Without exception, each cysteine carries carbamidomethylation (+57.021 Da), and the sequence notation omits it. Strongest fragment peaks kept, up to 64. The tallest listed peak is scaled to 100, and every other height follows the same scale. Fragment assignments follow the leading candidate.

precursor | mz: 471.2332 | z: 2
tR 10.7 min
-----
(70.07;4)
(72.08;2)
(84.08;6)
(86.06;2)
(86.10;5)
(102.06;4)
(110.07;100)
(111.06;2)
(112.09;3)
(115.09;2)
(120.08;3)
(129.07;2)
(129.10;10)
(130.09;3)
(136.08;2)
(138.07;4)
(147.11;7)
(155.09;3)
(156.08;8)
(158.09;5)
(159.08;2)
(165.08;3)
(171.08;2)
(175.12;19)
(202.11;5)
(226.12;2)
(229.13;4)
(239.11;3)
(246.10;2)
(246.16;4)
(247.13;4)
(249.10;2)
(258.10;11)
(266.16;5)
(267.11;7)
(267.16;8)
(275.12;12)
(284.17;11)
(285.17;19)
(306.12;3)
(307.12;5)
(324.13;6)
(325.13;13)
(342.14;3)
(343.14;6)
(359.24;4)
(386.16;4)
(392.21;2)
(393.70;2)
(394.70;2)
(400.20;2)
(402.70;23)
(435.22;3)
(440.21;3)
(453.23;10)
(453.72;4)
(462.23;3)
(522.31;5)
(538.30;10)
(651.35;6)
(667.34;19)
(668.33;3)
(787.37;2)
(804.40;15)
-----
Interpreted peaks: no ion series assigned
Likeliest peptide: no reliable match
Precursor neutral mass: 940.452 Da

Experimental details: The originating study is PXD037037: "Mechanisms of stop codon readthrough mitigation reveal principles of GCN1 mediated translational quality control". Species in the dataset: Caenorhabditis elegans and Homo sapiens. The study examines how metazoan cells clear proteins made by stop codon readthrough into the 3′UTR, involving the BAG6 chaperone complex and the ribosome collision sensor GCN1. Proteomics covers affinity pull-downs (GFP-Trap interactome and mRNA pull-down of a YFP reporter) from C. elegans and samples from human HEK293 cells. Peptides were generated by digestion with trypsin. MS instrument: Q Exactive HF | fragmentation: HCD.